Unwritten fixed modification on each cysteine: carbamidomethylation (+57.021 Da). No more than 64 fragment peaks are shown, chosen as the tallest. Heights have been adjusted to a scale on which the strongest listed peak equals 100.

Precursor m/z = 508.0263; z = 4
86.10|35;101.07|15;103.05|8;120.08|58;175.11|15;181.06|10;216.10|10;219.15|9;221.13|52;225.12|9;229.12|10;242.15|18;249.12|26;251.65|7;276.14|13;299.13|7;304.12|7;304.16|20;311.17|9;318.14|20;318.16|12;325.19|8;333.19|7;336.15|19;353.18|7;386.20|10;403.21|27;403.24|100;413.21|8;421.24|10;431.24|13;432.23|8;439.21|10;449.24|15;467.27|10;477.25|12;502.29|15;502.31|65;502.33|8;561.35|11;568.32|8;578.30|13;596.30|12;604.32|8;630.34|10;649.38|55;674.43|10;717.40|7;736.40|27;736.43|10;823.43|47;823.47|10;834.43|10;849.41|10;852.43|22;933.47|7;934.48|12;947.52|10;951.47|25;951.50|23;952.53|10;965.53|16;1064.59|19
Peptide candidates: {"TFSLFQQLIQSSFVVER": "99%"}
Modifications: none
Calculated mass: 2028.0680 Da
Cleavages seen: 13 of 16
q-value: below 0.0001
Species: Homo sapiens
Neutral mass: 2028.076 Da
Residues whose order the peaks leave open: T1-F2, E16-R17
Fragment annotation: 304.16 -> y2, 403.24 -> y3, 502.31 -> y4, 251.65 -> y4 2+, 649.38 -> y5, 325.19 -> y5 2+, 736.40 -> y6, 823.43 -> y7, 951.50 -> y8, 1064.59 -> y9, 717.40 -> y12 2+, 249.12 -> b2, 336.15 -> b3, 449.24 -> b4, 596.30 -> b5, 852.43 -> b7, 965.53 -> b8, 386.20 -> y3-NH3, 403.21 -> y7-H2O 2+, 933.47 -> y8-H2O, 934.48 -> y8-NH3, 431.24 -> b4-H2O, 578.30 -> b5-H2O, 834.43 -> b7-H2O, 947.52 -> b8-H2O, 221.13 -> a2, 568.32 -> a5, 229.12 -> int. VE, 242.15 -> int. QL, 276.14 -> int. FQ, 86.10 -> imm L/I, 101.07 -> imm Q, 120.08 -> imm F

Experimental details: The material is from Homo sapiens. Peptides were produced with trypsin as the protease. Instrument of acquisition: TripleTOF 5600.